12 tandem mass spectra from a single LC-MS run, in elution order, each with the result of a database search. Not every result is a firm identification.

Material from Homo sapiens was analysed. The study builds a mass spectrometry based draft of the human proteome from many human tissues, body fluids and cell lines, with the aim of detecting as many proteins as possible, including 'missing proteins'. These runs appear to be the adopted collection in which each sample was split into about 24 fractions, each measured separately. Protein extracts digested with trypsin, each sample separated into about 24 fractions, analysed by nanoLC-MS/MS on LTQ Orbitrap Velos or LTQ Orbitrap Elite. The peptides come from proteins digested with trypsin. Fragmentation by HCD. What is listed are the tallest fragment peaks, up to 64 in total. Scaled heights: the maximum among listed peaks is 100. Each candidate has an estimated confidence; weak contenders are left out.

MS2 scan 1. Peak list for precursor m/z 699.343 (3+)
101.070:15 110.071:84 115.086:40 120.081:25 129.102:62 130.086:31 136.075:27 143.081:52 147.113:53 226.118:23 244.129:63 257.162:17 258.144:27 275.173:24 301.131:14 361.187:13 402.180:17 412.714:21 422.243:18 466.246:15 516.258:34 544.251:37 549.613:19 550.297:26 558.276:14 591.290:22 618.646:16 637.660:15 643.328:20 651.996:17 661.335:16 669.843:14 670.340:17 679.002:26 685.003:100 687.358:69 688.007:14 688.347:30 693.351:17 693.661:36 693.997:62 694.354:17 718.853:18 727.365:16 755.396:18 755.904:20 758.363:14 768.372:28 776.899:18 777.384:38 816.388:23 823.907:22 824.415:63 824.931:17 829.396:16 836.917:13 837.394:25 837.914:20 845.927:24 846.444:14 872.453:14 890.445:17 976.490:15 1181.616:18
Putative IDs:
1) AATYHVDRSGNVHHQFQK with an M+1 precursor (0.70)
2) AATYHVDRSGN(+0.98)VHHQFQK (0.20)
Ions assigned (best match):
101.070 15 immonium Q
110.071 84 immonium H
115.086 40 a2
120.081 25 immonium F
129.102 62 y1-H2O
130.086 31 y1-NH3
136.075 27 immonium Y
143.081 52 b2
147.113 53 y1
226.118 23 b3-H2O
244.129 63 b3
257.162 17 y2-H2O
258.144 27 y2-NH3
275.173 24 y2
301.131 14 int(YH)
361.187 13 unknown
402.180 17 int(TYH)
412.714 21 y6++
422.243 18 y3
466.246 15 unknown
516.258 34 a5
544.251 37 b5
549.613 19 unknown
550.297 26 y4
558.276 14 unknown
591.290 22 y10++
618.646 16 unknown
637.660 15 unknown
643.328 20 b6
651.996 17 unknown
661.335 16 unknown
669.843 14 unknown
670.340 17 y5-NH3
679.002 26 unknown
685.003 100 unknown
687.358 69 y5
688.007 14 unknown
688.347 30 unknown
693.351 17 unknown
693.661 36 unknown
693.997 62 unknown
694.354 17 unknown
718.853 18 unknown
727.365 16 unknown
755.396 18 unknown
755.904 20 unknown
758.363 14 unknown
768.372 28 unknown
776.899 18 unknown
777.384 38 unknown
816.388 23 unknown
823.907 22 unknown
824.415 63 y6
824.931 17 unknown
829.396 16 unknown
836.917 13 unknown
837.394 25 b15++
837.914 20 unknown
845.927 24 unknown
846.444 14 unknown
872.453 14 unknown
890.445 17 unknown
976.490 15 unknown
1181.616 18 unknown

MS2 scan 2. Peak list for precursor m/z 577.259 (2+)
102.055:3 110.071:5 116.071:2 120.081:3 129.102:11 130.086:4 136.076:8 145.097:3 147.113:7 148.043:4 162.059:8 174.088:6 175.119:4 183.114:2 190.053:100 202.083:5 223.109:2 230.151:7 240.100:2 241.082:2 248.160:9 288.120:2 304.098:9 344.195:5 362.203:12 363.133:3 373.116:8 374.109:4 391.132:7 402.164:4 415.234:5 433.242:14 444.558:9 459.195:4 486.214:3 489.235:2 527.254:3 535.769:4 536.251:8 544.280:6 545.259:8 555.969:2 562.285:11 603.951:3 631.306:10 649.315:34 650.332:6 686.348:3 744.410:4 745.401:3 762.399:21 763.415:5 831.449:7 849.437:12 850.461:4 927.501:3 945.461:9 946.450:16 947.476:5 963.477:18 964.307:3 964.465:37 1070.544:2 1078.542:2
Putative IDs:
1) (+43.01)-M(+15.99)NSLSEANTK (0.99)
Modified residues: carbamylation on the N-terminus and oxidation on M1 | Chemical formula: C44H76N14O20S
Ions assigned:
102.055 3 immonium E
110.071 5 unknown
116.071 2 unknown
120.081 3 unknown
129.102 11 y1-H2O
130.086 4 y1-NH3
136.076 8 unknown
145.097 3 unknown
147.113 7 y1
148.043 4 unknown
162.059 8 unknown
174.088 6 unknown
175.119 4 unknown
183.114 2 unknown
190.053 100 unknown
202.083 5 unknown
223.109 2 unknown
230.151 7 y2-H2O
240.100 2 unknown
241.082 2 unknown
248.160 9 y2
288.120 2 int(SEA)
304.098 9 unknown
344.195 5 y3-H2O
362.203 12 y3
363.133 3 unknown
373.116 8 unknown
374.109 4 b3-H2O
391.132 7 unknown
402.164 4 int(SEAN)
415.234 5 y4-H2O
433.242 14 y4
444.558 9 unknown
459.195 4 unknown
486.214 3 unknown
489.235 2 unknown
527.254 3 unknown
535.769 4 unknown
536.251 8 unknown
544.280 6 unknown
545.259 8 y5-NH3
555.969 2 unknown
562.285 11 y5
603.951 3 unknown
631.306 10 y6-H2O
649.315 34 y6
650.332 6 unknown
686.348 3 unknown
744.410 4 unknown
745.401 3 unknown
762.399 21 y7
763.415 5 unknown
831.449 7 unknown
849.437 12 y8
850.461 4 unknown
927.501 3 unknown
945.461 9 y9-H2O
946.450 16 y9-NH3
947.476 5 unknown
963.477 18 y9
964.307 3 unknown
964.465 37 unknown
1070.544 2 unknown
1078.542 2 unknown

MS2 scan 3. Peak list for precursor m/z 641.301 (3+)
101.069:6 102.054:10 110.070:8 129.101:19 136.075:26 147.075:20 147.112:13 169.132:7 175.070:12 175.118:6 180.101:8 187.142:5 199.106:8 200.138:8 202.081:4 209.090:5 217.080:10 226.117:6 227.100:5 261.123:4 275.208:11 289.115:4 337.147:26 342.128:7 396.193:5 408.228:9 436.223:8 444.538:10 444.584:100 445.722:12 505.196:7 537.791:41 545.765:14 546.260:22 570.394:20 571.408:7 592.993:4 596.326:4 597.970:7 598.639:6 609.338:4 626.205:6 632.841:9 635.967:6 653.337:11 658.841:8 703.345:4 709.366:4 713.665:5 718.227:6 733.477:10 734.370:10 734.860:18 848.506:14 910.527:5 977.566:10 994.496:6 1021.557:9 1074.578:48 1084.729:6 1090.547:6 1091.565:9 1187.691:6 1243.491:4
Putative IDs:
1) SSNSEDDLPEDYPVVKK (0.99)
Modified residues: none | Chemical formula: C82H128N20O33
Ions assigned:
101.069 6 unknown
102.054 10 immonium E
110.070 8 unknown
129.101 19 y1-H2O
136.075 26 immonium Y
147.075 20 a2
147.112 13 y1
169.132 7 unknown
175.070 12 b2
175.118 6 unknown
180.101 8 unknown
187.142 5 unknown
199.106 8 unknown
200.138 8 unknown
202.081 4 unknown
209.090 5 unknown
217.080 10 unknown
226.117 6 unknown
227.100 5 unknown
261.123 4 a3
275.208 11 y2
289.115 4 b3
337.147 26 unknown
342.128 7 int(PED)
396.193 5 unknown
408.228 9 unknown
436.223 8 unknown
444.538 10 unknown
444.584 100 unknown
445.722 12 unknown
505.196 7 b5
537.791 41 y9++
545.765 14 unknown
546.260 22 unknown
570.394 20 y5
571.408 7 unknown
592.993 4 unknown
596.326 4 unknown
597.970 7 unknown
598.639 6 unknown
609.338 4 unknown
626.205 6 unknown
632.841 9 unknown
635.967 6 unknown
653.337 11 unknown
658.841 8 unknown
703.345 4 unknown
709.366 4 y12++
713.665 5 unknown
718.227 6 b7-NH3
733.477 10 unknown
734.370 10 unknown
734.860 18 unknown
848.506 14 unknown
910.527 5 unknown
977.566 10 unknown
994.496 6 unknown
1021.557 9 unknown
1074.578 48 y9
1084.729 6 unknown
1090.547 6 unknown
1091.565 9 unknown
1187.691 6 y10
1243.491 4 unknown

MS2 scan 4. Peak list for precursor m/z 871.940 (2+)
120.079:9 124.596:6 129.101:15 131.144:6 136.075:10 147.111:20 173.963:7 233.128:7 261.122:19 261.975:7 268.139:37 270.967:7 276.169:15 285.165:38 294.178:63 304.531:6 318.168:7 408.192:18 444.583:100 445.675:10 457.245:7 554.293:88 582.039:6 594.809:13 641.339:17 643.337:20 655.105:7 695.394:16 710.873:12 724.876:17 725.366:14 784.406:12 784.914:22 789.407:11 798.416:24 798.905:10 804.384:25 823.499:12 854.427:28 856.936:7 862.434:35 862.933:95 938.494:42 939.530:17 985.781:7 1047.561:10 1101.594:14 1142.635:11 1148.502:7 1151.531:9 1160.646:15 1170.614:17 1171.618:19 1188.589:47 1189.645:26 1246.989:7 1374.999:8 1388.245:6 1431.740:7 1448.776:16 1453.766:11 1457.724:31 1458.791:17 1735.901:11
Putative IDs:
1) QRPAEIKDYSPYFK with an M+1 precursor (0.90)
Modified residues: none | Chemical formula: C81H120N20O23
Ions assigned:
120.079 9 immonium F
124.596 6 unknown
129.101 15 y1-H2O
131.144 6 unknown
136.075 10 immonium Y
147.111 20 y1
173.963 7 unknown
233.128 7 int(PY-CO)
261.122 19 int(PY)
261.975 7 unknown
268.139 37 b2-NH3
270.967 7 unknown
276.169 15 y2-H2O
285.165 38 b2
294.178 63 y2
304.531 6 unknown
318.168 7 unknown
408.192 18 int(PYF)
444.583 100 unknown
445.675 10 unknown
457.245 7 y3
554.293 88 y4
582.039 6 unknown
594.809 13 b10++
641.339 17 y5
643.337 20 b11++
655.105 7 unknown
695.394 16 b6
710.873 12 unknown
724.876 17 b12++
725.366 14 unknown
784.406 12 unknown
784.914 22 unknown
789.407 11 unknown
798.416 24 y13-H2O++
798.905 10 y13-NH3++
804.384 25 y6
823.499 12 unknown
854.427 28 unknown
856.936 7 unknown
862.434 35 precursor-H2O++
862.933 95 precursor-NH3++
938.494 42 b8
939.530 17 unknown
985.781 7 unknown
1047.561 10 unknown
1101.594 14 unknown
1142.635 11 unknown
1148.502 7 unknown
1151.531 9 unknown
1160.646 15 unknown
1170.614 17 unknown
1171.618 19 unknown
1188.589 47 b10
1189.645 26 unknown
1246.989 7 unknown
1374.999 8 unknown
1388.245 6 unknown
1431.740 7 unknown
1448.776 16 unknown
1453.766 11 unknown
1457.724 31 y12
1458.791 17 unknown
1735.901 11 unknown

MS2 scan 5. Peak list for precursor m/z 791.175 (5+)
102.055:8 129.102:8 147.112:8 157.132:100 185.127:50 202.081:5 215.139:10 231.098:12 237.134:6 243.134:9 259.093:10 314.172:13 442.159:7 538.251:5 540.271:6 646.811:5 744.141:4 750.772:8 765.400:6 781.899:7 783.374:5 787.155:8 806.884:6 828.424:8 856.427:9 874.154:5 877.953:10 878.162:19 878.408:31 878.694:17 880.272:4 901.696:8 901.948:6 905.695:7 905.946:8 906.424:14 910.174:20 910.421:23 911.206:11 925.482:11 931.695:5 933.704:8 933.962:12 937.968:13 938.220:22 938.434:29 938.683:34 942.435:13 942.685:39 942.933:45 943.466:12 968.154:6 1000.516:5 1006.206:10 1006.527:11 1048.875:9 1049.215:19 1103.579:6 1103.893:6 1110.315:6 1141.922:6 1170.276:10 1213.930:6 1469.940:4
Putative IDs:
1) ALEESNYELEGKIKEWYEKHGNSHQGEPRDYSK with an M+1 precursor (0.40)
2) ALEESN(+0.98)YELEGKIKEWYEKHGNSHQGEPRDYSK (0.10)
3) ALEESNYELEGKIKEWYEKHGN(+0.98)SHQGEPRDYSK (0.05)
Ions assigned (best match):
102.055 8 immonium E
129.102 8 y1-H2O
147.112 8 y1
157.132 100 a2
185.127 50 b2
202.081 5 unknown
215.139 10 unknown
231.098 12 unknown
237.134 6 unknown
243.134 9 unknown
259.093 10 unknown
314.172 13 b3
442.159 7 unknown
538.251 5 unknown
540.271 6 unknown
646.811 5 unknown
744.141 4 unknown
750.772 8 unknown
765.400 6 y6
781.899 7 unknown
783.374 5 unknown
787.155 8 unknown
806.884 6 unknown
828.424 8 unknown
856.427 9 unknown
874.154 5 unknown
877.953 10 unknown
878.162 19 unknown
878.408 31 unknown
878.694 17 unknown
880.272 4 unknown
901.696 8 unknown
901.948 6 unknown
905.695 7 unknown
905.946 8 unknown
906.424 14 unknown
910.174 20 unknown
910.421 23 unknown
911.206 11 unknown
925.482 11 unknown
931.695 5 unknown
933.704 8 unknown
933.962 12 unknown
937.968 13 unknown
938.220 22 unknown
938.434 29 unknown
938.683 34 unknown
942.435 13 unknown
942.685 39 unknown
942.933 45 unknown
943.466 12 unknown
968.154 6 unknown
1000.516 5 unknown
1006.206 10 unknown
1006.527 11 unknown
1048.875 9 unknown
1049.215 19 unknown
1103.579 6 unknown
1103.893 6 unknown
1110.315 6 unknown
1141.922 6 unknown
1170.276 10 unknown
1213.930 6 unknown
1469.940 4 unknown

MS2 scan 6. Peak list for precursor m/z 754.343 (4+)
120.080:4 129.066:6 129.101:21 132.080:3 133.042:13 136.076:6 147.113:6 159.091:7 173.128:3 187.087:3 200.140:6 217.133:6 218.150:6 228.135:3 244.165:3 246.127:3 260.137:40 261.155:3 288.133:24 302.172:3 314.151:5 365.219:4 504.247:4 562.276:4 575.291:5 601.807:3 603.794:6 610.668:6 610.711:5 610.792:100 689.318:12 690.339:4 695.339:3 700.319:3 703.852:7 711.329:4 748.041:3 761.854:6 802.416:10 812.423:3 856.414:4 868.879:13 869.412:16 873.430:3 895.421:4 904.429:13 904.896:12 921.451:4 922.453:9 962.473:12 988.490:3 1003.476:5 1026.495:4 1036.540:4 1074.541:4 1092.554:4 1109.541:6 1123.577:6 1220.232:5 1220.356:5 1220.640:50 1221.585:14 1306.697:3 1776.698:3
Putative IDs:
1) AKWETYFDHENTVDAPFC(+57.02)LNANENK with an M+1 precursor (0.85)
Modified residues: carbamidomethylation on C18 | Chemical formula: C133H189N35O44S
Ions assigned:
120.080 4 immonium F
129.066 6 unknown
129.101 21 y1-H2O
132.080 3 unknown
133.042 13 immonium C(cam)
136.076 6 immonium Y
147.113 6 y1
159.091 7 immonium W
173.128 3 unknown
187.087 3 y3-NH3++
200.140 6 b2
217.133 6 unknown
218.150 6 unknown
228.135 3 unknown
244.165 3 unknown
246.127 3 unknown
260.137 40 unknown
261.155 3 y2
288.133 24 unknown
302.172 3 unknown
314.151 5 unknown
365.219 4 unknown
504.247 4 y4
562.276 4 unknown
575.291 5 unknown
601.807 3 unknown
603.794 6 unknown
610.668 6 unknown
610.711 5 unknown
610.792 100 unknown
689.318 12 y6
690.339 4 unknown
695.339 3 unknown
700.319 3 unknown
703.852 7 unknown
711.329 4 unknown
748.041 3 unknown
761.854 6 unknown
802.416 10 y7
812.423 3 unknown
856.414 4 unknown
868.879 13 b14++
869.412 16 unknown
873.430 3 unknown
895.421 4 unknown
904.429 13 unknown
904.896 12 unknown
921.451 4 unknown
922.453 9 unknown
962.473 12 unknown
988.490 3 unknown
1003.476 5 unknown
1026.495 4 unknown
1036.540 4 unknown
1074.541 4 unknown
1092.554 4 unknown
1109.541 6 unknown
1123.577 6 unknown
1220.232 5 unknown
1220.356 5 unknown
1220.640 50 unknown
1221.585 14 unknown
1306.697 3 unknown
1776.698 3 unknown

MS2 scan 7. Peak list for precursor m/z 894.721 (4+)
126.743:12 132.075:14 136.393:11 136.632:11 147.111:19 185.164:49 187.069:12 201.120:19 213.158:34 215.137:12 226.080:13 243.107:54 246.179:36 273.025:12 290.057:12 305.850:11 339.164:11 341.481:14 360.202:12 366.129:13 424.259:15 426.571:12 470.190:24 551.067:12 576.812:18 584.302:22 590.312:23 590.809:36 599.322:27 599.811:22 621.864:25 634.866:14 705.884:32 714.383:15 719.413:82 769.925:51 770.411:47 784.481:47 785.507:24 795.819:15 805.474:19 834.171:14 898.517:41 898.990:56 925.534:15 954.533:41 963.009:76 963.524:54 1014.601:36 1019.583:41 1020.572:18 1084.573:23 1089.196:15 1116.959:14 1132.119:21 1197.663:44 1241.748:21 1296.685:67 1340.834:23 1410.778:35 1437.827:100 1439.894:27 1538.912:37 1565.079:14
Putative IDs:
1) VLNQELRADGTVNQIEGEATPVNLTEPAKLEVK (0.90)
Modified residues: none | Chemical formula: C154H259N43O54
Ions assigned:
126.743 12 unknown
132.075 14 unknown
136.393 11 unknown
136.632 11 unknown
147.111 19 y1
185.164 49 a2
187.069 12 unknown
201.120 19 unknown
213.158 34 b2
215.137 12 unknown
226.080 13 unknown
243.107 54 unknown
246.179 36 y2
273.025 12 unknown
290.057 12 unknown
305.850 11 unknown
339.164 11 unknown
341.481 14 unknown
360.202 12 unknown
366.129 13 unknown
424.259 15 unknown
426.571 12 unknown
470.190 24 unknown
551.067 12 unknown
576.812 18 unknown
584.302 22 b5
590.312 23 b11-H2O++
590.809 36 b11-NH3++
599.322 27 b11++
599.811 22 unknown
621.864 25 unknown
634.866 14 unknown
705.884 32 b13++
714.383 15 unknown
719.413 82 y13++
769.925 51 unknown
770.411 47 unknown
784.481 47 y7
785.507 24 unknown
795.819 15 unknown
805.474 19 y15++
834.171 14 unknown
898.517 41 unknown
898.990 56 unknown
925.534 15 unknown
954.533 41 unknown
963.009 76 y18++
963.524 54 unknown
1014.601 36 y9
1019.583 41 unknown
1020.572 18 unknown
1084.573 23 unknown
1089.196 15 unknown
1116.959 14 unknown
1132.119 21 unknown
1197.663 44 unknown
1241.748 21 unknown
1296.685 67 b12
1340.834 23 unknown
1410.778 35 unknown
1437.827 100 y13
1439.894 27 unknown
1538.912 37 unknown
1565.079 14 unknown

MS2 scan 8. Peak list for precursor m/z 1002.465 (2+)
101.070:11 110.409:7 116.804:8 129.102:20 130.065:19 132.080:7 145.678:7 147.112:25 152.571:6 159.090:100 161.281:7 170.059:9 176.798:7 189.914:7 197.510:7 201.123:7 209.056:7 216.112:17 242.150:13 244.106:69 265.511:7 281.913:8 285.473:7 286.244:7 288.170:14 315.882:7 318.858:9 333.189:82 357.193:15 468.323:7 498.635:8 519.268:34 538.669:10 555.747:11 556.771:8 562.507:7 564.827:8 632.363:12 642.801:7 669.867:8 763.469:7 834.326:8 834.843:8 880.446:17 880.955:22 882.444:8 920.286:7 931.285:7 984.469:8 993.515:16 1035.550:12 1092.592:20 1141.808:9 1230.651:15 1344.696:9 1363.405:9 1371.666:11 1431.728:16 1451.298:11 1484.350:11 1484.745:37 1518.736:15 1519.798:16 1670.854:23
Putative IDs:
1) GWLQSSDHGQTSSLWWK with an M+1 precursor (0.40)
2) GWLQ(+0.98)SSDHGQTSSLWWK (0.25)
3) GWLQSSDHGQ(+0.98)TSSLWWK (0.20)
Ions assigned (best match):
101.070 11 immonium Q
110.409 7 unknown
116.804 8 unknown
129.102 20 y1-H2O
130.065 19 unknown
132.080 7 unknown
145.678 7 unknown
147.112 25 y1
152.571 6 unknown
159.090 100 immonium W
161.281 7 unknown
170.059 9 unknown
176.798 7 unknown
189.914 7 unknown
197.510 7 unknown
201.123 7 unknown
209.056 7 unknown
216.112 17 a2
242.150 13 unknown
244.106 69 b2
265.511 7 unknown
281.913 8 unknown
285.473 7 unknown
286.244 7 unknown
288.170 14 unknown
315.882 7 unknown
318.858 9 unknown
333.189 82 y2
357.193 15 b3
468.323 7 unknown
498.635 8 unknown
519.268 34 y3
538.669 10 unknown
555.747 11 unknown
556.771 8 unknown
562.507 7 unknown
564.827 8 unknown
632.363 12 unknown
642.801 7 unknown
669.867 8 unknown
763.469 7 unknown
834.326 8 unknown
834.843 8 unknown
880.446 17 unknown
880.955 22 unknown
882.444 8 unknown
920.286 7 unknown
931.285 7 unknown
984.469 8 unknown
993.515 16 unknown
1035.550 12 unknown
1092.592 20 unknown
1141.808 9 unknown
1230.651 15 unknown
1344.696 9 unknown
1363.405 9 unknown
1371.666 11 unknown
1431.728 16 unknown
1451.298 11 unknown
1484.350 11 unknown
1484.745 37 unknown
1518.736 15 unknown
1519.798 16 unknown
1670.854 23 unknown

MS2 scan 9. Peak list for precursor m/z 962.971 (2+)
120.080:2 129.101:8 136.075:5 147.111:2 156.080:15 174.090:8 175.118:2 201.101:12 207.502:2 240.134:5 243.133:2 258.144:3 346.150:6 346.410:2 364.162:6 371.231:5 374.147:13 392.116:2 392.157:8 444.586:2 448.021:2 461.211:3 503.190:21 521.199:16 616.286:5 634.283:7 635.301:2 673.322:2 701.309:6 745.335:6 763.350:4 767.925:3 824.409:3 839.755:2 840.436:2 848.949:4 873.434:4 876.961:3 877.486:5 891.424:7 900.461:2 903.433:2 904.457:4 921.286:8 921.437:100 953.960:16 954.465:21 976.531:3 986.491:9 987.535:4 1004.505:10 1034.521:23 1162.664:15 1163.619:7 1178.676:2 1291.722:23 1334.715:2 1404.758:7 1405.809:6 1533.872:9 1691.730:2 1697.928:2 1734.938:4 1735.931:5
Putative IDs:
1) (+42.01)-WYEIEKIPTTFENGR (0.90)
Modified residues: acetylation on the N-terminus | Chemical formula: C89H129N21O27
Ions assigned:
120.080 2 immonium F
129.101 8 unknown
136.075 5 immonium Y
147.111 2 unknown
156.080 15 unknown
174.090 8 unknown
175.118 2 y1
201.101 12 a1
207.502 2 unknown
240.134 5 int(EK-H2O)
243.133 2 int(EI)
258.144 3 int(EK)
346.150 6 unknown
346.410 2 unknown
364.162 6 a2
371.231 5 unknown
374.147 13 b2-H2O
392.116 2 unknown
392.157 8 b2
444.586 2 unknown
448.021 2 unknown
461.211 3 unknown
503.190 21 b3-H2O
521.199 16 b3
616.286 5 unknown
634.283 7 b4
635.301 2 unknown
673.322 2 unknown
701.309 6 unknown
745.335 6 unknown
763.350 4 unknown
767.925 3 unknown
824.409 3 unknown
839.755 2 unknown
840.436 2 unknown
848.949 4 unknown
873.434 4 unknown
876.961 3 unknown
877.486 5 unknown
891.424 7 b6
900.461 2 unknown
903.433 2 y8-H2O
904.457 4 unknown
921.286 8 unknown
921.437 100 y8
953.960 16 precursor-H2O++
954.465 21 precursor-NH3++
976.531 3 unknown
986.491 9 b7-H2O
987.535 4 unknown
1004.505 10 b7
1034.521 23 y9
1162.664 15 unknown
1163.619 7 unknown
1178.676 2 unknown
1291.722 23 unknown
1334.715 2 unknown
1404.758 7 y12
1405.809 6 unknown
1533.872 9 unknown
1691.730 2 unknown
1697.928 2 unknown
1734.938 4 unknown
1735.931 5 unknown

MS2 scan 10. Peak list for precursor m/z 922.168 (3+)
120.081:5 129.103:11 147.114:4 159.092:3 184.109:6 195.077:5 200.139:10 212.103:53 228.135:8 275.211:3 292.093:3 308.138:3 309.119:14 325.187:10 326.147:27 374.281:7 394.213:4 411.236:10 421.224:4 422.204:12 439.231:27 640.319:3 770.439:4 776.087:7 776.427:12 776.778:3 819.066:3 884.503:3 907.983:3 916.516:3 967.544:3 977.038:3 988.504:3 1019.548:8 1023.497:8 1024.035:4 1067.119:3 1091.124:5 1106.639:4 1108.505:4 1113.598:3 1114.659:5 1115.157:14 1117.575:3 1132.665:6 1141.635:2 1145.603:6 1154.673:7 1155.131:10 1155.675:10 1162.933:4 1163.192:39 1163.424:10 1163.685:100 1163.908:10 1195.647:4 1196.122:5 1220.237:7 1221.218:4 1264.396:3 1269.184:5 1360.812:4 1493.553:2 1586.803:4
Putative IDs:
1) NPNLPPETVDSLKNILTSNN(+0.98)IDVKK (0.35)
2) NPNLPPETVDSLKNILTSN(+0.98)NIDVKK (0.35)
3) NPNLPPETVDSLKNILTSNNIDVKK with an M+1 precursor (0.15)
Ions assigned (best match):
120.081 5 unknown
129.103 11 y1-H2O
147.114 4 y1
159.092 3 unknown
184.109 6 a2
195.077 5 b2-NH3
200.139 10 unknown
212.103 53 b2
228.135 8 unknown
275.211 3 y2
292.093 3 unknown
308.138 3 b3-H2O
309.119 14 b3-NH3
325.187 10 int(PNL)
326.147 27 b3
374.281 7 y3
394.213 4 unknown
411.236 10 a4
421.224 4 b4-H2O
422.204 12 b4-NH3
439.231 27 b4
640.319 3 unknown
770.439 4 unknown
776.087 7 unknown
776.427 12 unknown
776.778 3 unknown
819.066 3 unknown
884.503 3 unknown
907.983 3 unknown
916.516 3 unknown
967.544 3 unknown
977.038 3 unknown
988.504 3 unknown
1019.548 8 y9
1023.497 8 unknown
1024.035 4 unknown
1067.119 3 unknown
1091.124 5 unknown
1106.639 4 unknown
1108.505 4 unknown
1113.598 3 unknown
1114.659 5 unknown
1115.157 14 unknown
1117.575 3 unknown
1132.665 6 unknown
1141.635 2 unknown
1145.603 6 unknown
1154.673 7 unknown
1155.131 10 y21-NH3++
1155.675 10 unknown
1162.933 4 unknown
1163.192 39 unknown
1163.424 10 unknown
1163.685 100 unknown
1163.908 10 unknown
1195.647 4 unknown
1196.122 5 b22++
1220.237 7 unknown
1221.218 4 unknown
1264.396 3 unknown
1269.184 5 unknown
1360.812 4 unknown
1493.553 2 unknown
1586.803 4 unknown

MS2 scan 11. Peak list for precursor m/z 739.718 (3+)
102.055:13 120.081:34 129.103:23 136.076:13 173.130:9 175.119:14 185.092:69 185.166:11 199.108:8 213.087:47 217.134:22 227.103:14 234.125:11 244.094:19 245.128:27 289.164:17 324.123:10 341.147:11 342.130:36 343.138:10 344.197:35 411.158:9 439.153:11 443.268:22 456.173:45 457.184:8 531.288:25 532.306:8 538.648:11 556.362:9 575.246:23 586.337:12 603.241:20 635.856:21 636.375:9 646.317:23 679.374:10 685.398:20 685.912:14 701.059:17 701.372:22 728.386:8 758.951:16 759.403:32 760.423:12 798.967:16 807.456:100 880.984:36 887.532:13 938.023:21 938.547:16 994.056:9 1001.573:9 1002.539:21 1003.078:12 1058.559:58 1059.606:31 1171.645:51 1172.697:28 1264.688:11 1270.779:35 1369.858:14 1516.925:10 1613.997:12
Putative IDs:
1) DPENFPFVVLGNKIDLENR with an M+1 precursor (0.90)
Modified residues: none | Chemical formula: C100H154N26O31
Ions assigned:
102.055 13 immonium E
120.081 34 immonium F
129.103 23 unknown
136.076 13 unknown
173.130 9 unknown
175.119 14 y1
185.092 69 a2
185.166 11 unknown
199.108 8 int(PE-CO)
213.087 47 b2
217.134 22 int(FP-CO)
227.103 14 int(PE)
234.125 11 unknown
244.094 19 int(EN)
245.128 27 int(FP)
289.164 17 y2
324.123 10 b3-H2O
341.147 11 int(PEN)
342.130 36 b3
343.138 10 unknown
344.197 35 int(PFV)
411.158 9 unknown
439.153 11 unknown
443.268 22 int(PFVV)
456.173 45 b4
457.184 8 unknown
531.288 25 y4
532.306 8 unknown
538.648 11 unknown
556.362 9 unknown
575.246 23 a5
586.337 12 unknown
603.241 20 b5
635.856 21 y11++
636.375 9 unknown
646.317 23 y5
679.374 10 unknown
685.398 20 y12++
685.912 14 unknown
701.059 17 unknown
701.372 22 unknown
728.386 8 unknown
758.951 16 unknown
759.403 32 y6
760.423 12 unknown
798.967 16 unknown
807.456 100 y14++
880.984 36 y15++
887.532 13 unknown
938.023 21 unknown
938.547 16 unknown
994.056 9 unknown
1001.573 9 unknown
1002.539 21 y17++
1003.078 12 unknown
1058.559 58 y9
1059.606 31 unknown
1171.645 51 y10
1172.697 28 unknown
1264.688 11 unknown
1270.779 35 unknown
1369.858 14 unknown
1516.925 10 unknown
1613.997 12 unknown

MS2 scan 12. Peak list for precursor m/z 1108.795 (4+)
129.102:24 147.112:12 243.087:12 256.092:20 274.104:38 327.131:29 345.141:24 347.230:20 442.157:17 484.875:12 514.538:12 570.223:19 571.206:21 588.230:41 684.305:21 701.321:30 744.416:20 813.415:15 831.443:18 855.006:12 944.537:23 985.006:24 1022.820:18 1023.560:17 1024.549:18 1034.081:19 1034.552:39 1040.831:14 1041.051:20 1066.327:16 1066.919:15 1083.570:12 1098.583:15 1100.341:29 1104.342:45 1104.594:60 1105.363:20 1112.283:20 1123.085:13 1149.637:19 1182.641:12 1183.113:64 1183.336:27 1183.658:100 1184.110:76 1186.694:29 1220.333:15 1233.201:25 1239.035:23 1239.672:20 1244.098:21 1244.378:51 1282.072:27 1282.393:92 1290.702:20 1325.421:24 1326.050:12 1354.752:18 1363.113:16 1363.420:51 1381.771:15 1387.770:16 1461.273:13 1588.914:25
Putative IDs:
1) GDTANEIGQVLHFENVKDVPFGFQTVTSDVNKLSSFYSLK with an M+1 precursor (0.25)
2) GDTANEIGQVLHFEN(+0.98)VKDVPFGFQTVTSDVNKLSSFYSLK (0.25)
3) GDTANEIGQ(+0.98)VLHFENVKDVPFGFQTVTSDVNKLSSFYSLK (0.10)
Ions assigned (best match):
129.102 24 y1-H2O
147.112 12 y1
243.087 12 unknown
256.092 20 b3-H2O
274.104 38 b3
327.131 29 b4-H2O
345.141 24 b4
347.230 20 y3
442.157 17 b5-NH3
484.875 12 unknown
514.538 12 unknown
570.223 19 b6-H2O
571.206 21 b6-NH3
588.230 41 b6
684.305 21 unknown
701.321 30 unknown
744.416 20 unknown
813.415 15 y7-H2O
831.443 18 unknown
855.006 12 unknown
944.537 23 unknown
985.006 24 unknown
1022.820 18 unknown
1023.560 17 unknown
1024.549 18 unknown
1034.081 19 unknown
1034.552 39 unknown
1040.831 14 unknown
1041.051 20 unknown
1066.327 16 unknown
1066.919 15 unknown
1083.570 12 unknown
1098.583 15 unknown
1100.341 29 unknown
1104.342 45 unknown
1104.594 60 unknown
1105.363 20 unknown
1112.283 20 unknown
1123.085 13 unknown
1149.637 19 unknown
1182.641 12 unknown
1183.113 64 y21++
1183.336 27 unknown
1183.658 100 unknown
1184.110 76 unknown
1186.694 29 unknown
1220.333 15 unknown
1233.201 25 unknown
1239.035 23 unknown
1239.672 20 unknown
1244.098 21 unknown
1244.378 51 unknown
1282.072 27 unknown
1282.393 92 unknown
1290.702 20 unknown
1325.421 24 unknown
1326.050 12 unknown
1354.752 18 unknown
1363.113 16 unknown
1363.420 51 unknown
1381.771 15 unknown
1387.770 16 unknown
1461.273 13 unknown
1588.914 25 unknown